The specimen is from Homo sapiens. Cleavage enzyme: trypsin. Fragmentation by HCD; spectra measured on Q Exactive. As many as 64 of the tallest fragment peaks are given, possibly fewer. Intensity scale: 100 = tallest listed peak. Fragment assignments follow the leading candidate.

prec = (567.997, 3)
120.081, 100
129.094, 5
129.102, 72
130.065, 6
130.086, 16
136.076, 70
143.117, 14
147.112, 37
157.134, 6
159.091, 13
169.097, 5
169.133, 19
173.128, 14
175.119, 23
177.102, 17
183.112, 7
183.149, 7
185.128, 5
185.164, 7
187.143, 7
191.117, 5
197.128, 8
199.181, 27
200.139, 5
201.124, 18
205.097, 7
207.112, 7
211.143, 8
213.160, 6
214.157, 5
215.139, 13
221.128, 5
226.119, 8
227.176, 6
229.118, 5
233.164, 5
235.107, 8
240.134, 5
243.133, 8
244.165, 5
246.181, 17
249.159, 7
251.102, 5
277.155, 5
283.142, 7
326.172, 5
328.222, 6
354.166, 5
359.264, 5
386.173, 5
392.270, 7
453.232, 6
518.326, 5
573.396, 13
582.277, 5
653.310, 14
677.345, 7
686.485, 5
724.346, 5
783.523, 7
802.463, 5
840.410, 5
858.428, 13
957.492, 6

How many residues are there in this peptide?
15 residues in total.

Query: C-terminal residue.
Lysine, i.e. K.

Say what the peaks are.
{"147.112": "y1 +K", "246.181": "y2 +V", "359.264": "y3 +I", "573.396": "y5 +TL", "686.485": "y6 +L", "783.523": "y7 +P", "392.270": "y7^2", "518.326": "b4", "129.102": "y1-H2O", "130.086": "y1-NH3", "328.222": "internal-LTL", "136.076": "immonium Y"}

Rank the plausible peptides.
1. KIYIGDDNPLTLIVK | 99%

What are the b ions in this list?
b4.